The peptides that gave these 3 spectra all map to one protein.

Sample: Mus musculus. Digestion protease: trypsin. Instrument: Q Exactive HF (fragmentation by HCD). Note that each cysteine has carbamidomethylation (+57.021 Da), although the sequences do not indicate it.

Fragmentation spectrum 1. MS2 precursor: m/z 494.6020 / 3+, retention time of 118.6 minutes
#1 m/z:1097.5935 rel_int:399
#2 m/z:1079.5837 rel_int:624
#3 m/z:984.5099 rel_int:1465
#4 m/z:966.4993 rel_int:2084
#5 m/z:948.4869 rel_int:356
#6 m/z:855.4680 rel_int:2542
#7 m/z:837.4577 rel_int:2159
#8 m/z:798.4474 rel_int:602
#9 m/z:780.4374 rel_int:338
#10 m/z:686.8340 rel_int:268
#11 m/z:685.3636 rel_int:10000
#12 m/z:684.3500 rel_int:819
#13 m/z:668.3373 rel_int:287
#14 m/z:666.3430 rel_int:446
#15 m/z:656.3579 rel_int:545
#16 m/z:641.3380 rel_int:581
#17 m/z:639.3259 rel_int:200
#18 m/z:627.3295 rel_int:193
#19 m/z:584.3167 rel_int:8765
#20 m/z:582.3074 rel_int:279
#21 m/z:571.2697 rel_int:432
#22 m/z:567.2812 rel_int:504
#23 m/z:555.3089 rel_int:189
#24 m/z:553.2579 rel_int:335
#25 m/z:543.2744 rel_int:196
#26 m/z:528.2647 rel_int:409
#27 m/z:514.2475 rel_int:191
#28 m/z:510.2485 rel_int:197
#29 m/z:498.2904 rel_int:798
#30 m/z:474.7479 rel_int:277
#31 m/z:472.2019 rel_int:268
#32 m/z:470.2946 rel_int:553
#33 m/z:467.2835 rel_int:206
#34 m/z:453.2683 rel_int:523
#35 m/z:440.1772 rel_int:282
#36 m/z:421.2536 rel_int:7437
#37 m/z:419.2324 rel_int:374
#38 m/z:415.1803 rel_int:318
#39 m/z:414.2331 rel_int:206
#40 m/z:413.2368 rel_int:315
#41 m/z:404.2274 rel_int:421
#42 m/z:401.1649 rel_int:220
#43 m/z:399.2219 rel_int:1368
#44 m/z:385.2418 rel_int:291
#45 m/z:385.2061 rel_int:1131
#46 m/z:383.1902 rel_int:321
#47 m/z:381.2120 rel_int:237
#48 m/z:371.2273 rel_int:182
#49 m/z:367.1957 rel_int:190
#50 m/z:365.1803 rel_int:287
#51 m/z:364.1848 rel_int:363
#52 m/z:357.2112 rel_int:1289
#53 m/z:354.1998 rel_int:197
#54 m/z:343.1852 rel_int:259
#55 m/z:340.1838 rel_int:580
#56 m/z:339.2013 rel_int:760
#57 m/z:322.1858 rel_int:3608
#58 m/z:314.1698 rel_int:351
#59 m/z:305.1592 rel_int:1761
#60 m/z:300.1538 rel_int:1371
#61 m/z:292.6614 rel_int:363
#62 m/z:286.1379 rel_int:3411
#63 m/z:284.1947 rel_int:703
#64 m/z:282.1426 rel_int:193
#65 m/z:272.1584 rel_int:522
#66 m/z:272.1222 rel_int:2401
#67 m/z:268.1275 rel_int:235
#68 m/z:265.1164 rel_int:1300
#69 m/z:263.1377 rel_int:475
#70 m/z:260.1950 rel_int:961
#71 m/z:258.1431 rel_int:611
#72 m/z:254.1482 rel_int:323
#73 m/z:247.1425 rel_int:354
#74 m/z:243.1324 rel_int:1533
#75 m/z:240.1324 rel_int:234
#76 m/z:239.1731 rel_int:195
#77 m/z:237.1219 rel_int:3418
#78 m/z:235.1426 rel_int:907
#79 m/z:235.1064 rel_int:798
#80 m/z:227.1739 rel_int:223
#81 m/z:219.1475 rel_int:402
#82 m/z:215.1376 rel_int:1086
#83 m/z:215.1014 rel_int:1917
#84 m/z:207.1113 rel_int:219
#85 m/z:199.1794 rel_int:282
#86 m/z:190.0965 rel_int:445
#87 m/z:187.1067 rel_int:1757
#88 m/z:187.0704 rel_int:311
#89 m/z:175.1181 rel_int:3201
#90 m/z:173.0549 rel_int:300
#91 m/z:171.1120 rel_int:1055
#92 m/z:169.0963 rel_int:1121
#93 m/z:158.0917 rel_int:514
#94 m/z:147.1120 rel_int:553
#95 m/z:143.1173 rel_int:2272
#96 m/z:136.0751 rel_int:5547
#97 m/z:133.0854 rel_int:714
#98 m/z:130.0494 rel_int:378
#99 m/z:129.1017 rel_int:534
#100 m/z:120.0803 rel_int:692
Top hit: VDGLLEGLTYVFR
P(correct): 0.99
Lower-ranked matches: nothing close
Fragment matches:
120.0803 → imm. F
136.0751 → imm. Y
143.1173 → internal GL-CO
158.0917 → y1-NH3
171.1120 → internal GL
173.0549 → internal DG
175.1181 → y1
187.0704 → internal EG
187.1067 → a2
199.1794 → internal LL-CO
215.1014 → b2
215.1376 → internal LT
219.1475 → internal VF-CO
227.1739 → internal LL
235.1426 → internal YV-CO
237.1219 → internal TY-CO
243.1324 → internal LE
247.1425 → internal VF
254.1482 → internal GLT-H2O
263.1377 → internal YV
265.1164 → internal TY
272.1222 → b3
272.1584 → internal GLT
282.1426 → internal LEG-H2O
284.1947 → internal GLL
286.1379 → internal DGL
292.6614 → y4(2+)
300.1538 → internal LEG
305.1592 → y2-NH3
322.1858 → y2
343.1852 → y5(2+)
357.2112 → a4
364.1848 → internal TYV
367.1957 → b4-H2O
385.2061 → b4
399.2219 → internal DGLL
404.2274 → y3-NH3
413.2368 → internal GLLE
419.2324 → y7-H2O(2+)
421.2536 → y3
470.2946 → a5
498.2904 → b5
584.3167 → y4
627.3295 → b6
656.3579 → a7
666.3430 → b7-H2O
668.3373 → y5-NH3
684.3500 → b7
685.3636 → y5
780.4374 → y6-H2O
798.4474 → y6
837.4577 → y7-H2O
855.4680 → y7
966.4993 → y8-H2O
984.5099 → y8
1079.5837 → y9-H2O
1097.5935 → y9

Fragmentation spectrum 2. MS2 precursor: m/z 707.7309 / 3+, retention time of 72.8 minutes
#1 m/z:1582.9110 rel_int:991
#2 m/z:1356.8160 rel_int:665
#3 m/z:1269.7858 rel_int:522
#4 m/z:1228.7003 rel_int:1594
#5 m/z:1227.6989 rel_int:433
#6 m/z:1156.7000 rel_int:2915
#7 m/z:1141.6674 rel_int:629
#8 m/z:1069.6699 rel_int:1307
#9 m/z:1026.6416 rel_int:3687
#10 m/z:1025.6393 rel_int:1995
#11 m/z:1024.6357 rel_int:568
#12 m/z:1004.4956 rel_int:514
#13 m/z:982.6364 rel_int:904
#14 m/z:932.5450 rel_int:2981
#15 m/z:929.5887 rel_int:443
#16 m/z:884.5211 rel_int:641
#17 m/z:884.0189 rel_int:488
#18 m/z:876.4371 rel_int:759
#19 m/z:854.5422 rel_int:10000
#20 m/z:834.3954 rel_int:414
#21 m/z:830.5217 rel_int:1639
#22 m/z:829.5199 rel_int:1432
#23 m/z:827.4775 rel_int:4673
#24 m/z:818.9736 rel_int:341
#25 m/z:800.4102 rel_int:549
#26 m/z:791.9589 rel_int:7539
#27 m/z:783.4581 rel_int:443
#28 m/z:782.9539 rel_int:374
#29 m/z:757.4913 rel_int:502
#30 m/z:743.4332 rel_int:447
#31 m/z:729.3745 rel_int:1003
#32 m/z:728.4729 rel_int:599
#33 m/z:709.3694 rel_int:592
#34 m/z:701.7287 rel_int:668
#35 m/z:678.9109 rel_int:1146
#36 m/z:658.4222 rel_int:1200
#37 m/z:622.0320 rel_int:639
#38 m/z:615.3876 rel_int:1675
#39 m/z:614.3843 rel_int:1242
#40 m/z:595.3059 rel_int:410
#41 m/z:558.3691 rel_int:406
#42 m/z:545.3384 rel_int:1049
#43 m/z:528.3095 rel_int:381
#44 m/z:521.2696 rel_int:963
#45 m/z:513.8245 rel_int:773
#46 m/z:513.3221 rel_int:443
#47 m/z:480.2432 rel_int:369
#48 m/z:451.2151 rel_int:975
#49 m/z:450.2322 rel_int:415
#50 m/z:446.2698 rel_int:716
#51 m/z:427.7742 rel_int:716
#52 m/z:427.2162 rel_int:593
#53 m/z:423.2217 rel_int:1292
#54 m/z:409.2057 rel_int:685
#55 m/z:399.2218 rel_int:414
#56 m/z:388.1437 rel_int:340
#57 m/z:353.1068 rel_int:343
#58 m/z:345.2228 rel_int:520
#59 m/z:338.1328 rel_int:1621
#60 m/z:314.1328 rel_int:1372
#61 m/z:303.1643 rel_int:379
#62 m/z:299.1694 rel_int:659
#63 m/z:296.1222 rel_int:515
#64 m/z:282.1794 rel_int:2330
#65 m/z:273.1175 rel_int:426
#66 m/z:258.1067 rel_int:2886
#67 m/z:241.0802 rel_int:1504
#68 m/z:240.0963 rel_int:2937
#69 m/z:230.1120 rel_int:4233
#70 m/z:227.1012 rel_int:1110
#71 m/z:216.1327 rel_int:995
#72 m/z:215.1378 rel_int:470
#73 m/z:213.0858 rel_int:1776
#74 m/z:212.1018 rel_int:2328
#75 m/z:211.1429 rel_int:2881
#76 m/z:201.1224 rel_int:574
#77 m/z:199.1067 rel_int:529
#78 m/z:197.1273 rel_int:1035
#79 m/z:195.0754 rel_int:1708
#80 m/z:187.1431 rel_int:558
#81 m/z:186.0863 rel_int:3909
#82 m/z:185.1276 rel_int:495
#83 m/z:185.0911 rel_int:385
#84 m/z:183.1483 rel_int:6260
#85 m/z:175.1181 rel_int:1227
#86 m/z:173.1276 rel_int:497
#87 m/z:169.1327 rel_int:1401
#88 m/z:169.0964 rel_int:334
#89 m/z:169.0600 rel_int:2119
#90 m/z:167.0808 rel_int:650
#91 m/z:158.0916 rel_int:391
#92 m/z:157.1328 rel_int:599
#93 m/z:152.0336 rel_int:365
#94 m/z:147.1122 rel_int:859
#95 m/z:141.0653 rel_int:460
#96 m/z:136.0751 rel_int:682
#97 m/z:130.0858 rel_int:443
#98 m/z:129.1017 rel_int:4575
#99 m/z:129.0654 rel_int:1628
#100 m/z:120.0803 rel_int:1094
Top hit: QEPIAPESISSKPVIVTGLR
P(correct): 0.99
Lower-ranked matches: nothing close
Fragment matches:
157.1328 → internal IA-CO
158.0916 → y1-NH3
169.0964 → internal AP
169.1327 → internal PV-CO
173.1276 → internal SI-CO
175.1181 → y1
183.1483 → internal PI-CO
185.1276 → internal IA
197.1273 → internal PV
199.1067 → internal EP-CO
201.1224 → internal SI
211.1429 → internal PI
216.1327 → internal SK
227.1012 → internal EP
230.1120 → a2
240.0963 → b2-H2O
241.0802 → b2-NH3
258.1067 → b2
282.1794 → internal PIA
296.1222 → internal PES-H2O
303.1643 → internal SSK
314.1328 → internal PES
338.1328 → b3-NH3
345.2228 → y3
427.2162 → internal PESI
427.7742 → y8(2+)
446.2698 → y4
450.2322 → b4-H2O
451.2151 → b4-NH3
521.2696 → b5-H2O
528.3095 → y5-NH3
545.3384 → y5
595.3059 → internal PIAPES
622.0320 → y18(3+)
658.4222 → y6
678.9109 → y13(2+)
701.7287 → p-H2O(3+)
743.4332 → y14(2+)
757.4913 → y7
782.9539 → y15-H2O(2+)
783.4581 → y15-H2O(2+) isotope
791.9589 → y15(2+)
827.4775 → y16(2+)
834.3954 → b8-H2O
854.5422 → y8
884.0189 → y17(2+)
884.5211 → y17(2+) isotope
932.5450 → y18(2+)
982.6364 → y9
1069.6699 → y10
1156.7000 → y11
1269.7858 → y12
1356.8160 → y13
1582.9110 → y15
Probably co-isolated: GQSDPVTIGPLTVK (2+, m/z 706.39): y1 147.1122, b2 186.0863, b3 273.1175, b4 388.1437, y6 614.3843, y10 1024.6357

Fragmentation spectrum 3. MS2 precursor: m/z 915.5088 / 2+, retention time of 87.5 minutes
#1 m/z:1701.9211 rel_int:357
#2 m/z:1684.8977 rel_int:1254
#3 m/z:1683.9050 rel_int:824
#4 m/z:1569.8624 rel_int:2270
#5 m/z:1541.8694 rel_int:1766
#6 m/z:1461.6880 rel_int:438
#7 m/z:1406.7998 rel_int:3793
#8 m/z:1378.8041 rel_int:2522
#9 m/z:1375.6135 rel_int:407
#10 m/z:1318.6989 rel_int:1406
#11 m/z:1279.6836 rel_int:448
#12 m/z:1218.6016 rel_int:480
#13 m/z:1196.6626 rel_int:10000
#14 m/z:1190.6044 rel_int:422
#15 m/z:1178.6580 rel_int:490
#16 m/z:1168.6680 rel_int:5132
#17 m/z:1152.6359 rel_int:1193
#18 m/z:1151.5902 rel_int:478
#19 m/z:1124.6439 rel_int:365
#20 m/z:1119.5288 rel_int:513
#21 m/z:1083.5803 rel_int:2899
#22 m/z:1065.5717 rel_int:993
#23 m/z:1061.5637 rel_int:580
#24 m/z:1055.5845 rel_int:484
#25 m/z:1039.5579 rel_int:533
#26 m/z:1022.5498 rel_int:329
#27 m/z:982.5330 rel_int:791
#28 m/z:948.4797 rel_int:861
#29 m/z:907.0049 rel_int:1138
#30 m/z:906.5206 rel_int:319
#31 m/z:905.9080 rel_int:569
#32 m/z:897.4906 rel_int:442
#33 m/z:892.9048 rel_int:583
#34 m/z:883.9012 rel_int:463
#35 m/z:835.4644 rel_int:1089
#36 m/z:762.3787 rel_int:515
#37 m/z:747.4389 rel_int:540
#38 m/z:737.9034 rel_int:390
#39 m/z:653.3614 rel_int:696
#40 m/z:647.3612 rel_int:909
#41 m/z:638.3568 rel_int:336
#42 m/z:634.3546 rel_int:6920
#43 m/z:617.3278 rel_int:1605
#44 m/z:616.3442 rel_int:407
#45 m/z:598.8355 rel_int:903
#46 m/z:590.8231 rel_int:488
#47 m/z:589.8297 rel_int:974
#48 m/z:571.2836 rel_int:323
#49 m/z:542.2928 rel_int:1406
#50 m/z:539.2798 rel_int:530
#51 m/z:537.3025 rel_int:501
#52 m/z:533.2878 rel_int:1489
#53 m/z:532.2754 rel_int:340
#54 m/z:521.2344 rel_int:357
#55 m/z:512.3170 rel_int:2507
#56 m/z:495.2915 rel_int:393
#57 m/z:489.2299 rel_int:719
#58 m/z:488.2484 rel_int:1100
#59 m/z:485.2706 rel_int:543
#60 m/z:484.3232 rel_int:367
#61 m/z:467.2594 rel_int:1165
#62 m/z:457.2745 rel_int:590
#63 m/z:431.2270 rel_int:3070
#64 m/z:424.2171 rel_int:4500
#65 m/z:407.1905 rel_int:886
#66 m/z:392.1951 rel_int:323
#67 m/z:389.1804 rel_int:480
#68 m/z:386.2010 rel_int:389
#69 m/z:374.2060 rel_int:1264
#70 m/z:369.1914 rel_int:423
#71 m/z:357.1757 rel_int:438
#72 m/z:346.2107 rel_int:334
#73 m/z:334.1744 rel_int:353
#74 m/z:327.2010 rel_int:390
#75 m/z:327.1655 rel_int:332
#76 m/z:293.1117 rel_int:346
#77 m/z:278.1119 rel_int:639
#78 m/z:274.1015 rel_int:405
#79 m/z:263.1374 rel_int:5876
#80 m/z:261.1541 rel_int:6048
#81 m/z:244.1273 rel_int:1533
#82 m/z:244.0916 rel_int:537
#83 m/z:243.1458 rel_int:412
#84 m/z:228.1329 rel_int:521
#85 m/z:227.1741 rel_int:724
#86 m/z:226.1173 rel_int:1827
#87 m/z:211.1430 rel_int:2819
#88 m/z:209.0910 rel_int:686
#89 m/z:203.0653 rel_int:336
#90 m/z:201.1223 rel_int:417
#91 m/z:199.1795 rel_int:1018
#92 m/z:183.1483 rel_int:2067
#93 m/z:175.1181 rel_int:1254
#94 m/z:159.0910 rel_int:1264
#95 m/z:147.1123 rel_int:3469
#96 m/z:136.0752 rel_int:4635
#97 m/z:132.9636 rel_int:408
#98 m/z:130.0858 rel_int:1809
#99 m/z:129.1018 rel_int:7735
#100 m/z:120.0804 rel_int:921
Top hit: LLERPPEFTLPLYNK
P(correct): 0.99
Lower-ranked matches: nothing close
Fragment matches:
120.0804 → imm. F
129.1018 → y1-H2O
130.0858 → y1-NH3
136.0752 → imm. Y
147.1123 → y1
183.1483 → internal LP-CO
199.1795 → a2
211.1430 → internal LP
227.1741 → b2
243.1458 → y2-H2O
244.1273 → y2-NH3
261.1541 → y2
278.1119 → internal YN
374.2060 → internal PLY
407.1905 → y3-NH3
424.2171 → y3
484.3232 → a4
488.2484 → internal PLYN
495.2915 → b4-NH3
512.3170 → b4
533.2878 → b9-H2O(2+)
537.3025 → y4
542.2928 → b9(2+)
589.8297 → b10-H2O(2+)
598.8355 → b10(2+)
617.3278 → y5-NH3
634.3546 → y5
638.3568 → b11-H2O(2+)
647.3612 → b11(2+)
737.9034 → y12(2+)
747.4389 → y6
835.4644 → b7
982.5330 → b8
1055.5845 → a9
1065.5717 → b9-H2O
1083.5803 → b9
1168.6680 → a10
1178.6580 → b10-H2O
1196.6626 → b10
1318.6989 → y11
1378.8041 → a12
1406.7998 → b12
1541.8694 → a13
1569.8624 → b13
1683.9050 → b14
1684.8977 → b14 isotope

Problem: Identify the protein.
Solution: Titin (Ttn, A2ASS6).